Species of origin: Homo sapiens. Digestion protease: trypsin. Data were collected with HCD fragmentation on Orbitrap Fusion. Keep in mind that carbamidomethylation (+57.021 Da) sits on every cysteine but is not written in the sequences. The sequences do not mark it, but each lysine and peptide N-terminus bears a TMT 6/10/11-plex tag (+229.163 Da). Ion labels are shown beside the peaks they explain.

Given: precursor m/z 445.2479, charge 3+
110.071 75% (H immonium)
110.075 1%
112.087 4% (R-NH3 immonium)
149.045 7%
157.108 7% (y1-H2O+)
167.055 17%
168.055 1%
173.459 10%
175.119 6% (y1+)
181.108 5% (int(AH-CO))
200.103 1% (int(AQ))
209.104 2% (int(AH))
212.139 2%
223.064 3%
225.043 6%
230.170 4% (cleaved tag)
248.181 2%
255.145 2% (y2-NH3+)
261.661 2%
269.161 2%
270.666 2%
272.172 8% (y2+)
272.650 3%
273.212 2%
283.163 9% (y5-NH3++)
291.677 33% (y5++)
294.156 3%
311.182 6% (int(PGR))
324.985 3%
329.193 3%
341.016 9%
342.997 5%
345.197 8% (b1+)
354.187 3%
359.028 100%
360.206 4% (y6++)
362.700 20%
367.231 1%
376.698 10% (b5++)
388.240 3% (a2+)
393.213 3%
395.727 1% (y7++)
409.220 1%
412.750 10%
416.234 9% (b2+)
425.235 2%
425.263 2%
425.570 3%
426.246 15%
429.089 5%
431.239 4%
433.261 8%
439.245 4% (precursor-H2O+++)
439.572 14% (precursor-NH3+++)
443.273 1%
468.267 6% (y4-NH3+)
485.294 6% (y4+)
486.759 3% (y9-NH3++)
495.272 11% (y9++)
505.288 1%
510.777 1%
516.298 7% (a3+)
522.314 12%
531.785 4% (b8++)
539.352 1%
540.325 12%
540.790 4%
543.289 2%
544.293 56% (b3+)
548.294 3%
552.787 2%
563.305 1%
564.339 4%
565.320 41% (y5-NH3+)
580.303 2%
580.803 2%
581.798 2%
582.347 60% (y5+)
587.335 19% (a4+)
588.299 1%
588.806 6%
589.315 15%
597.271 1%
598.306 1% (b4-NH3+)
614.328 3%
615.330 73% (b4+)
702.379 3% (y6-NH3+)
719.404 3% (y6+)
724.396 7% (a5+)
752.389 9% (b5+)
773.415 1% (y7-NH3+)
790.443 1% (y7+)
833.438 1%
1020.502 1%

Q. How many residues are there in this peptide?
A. Residues: 10.

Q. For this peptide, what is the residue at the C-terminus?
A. Arginine, symbol R.

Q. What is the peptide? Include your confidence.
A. DAQAHPGRPR
Probability: 99%
Lower-ranked matches: -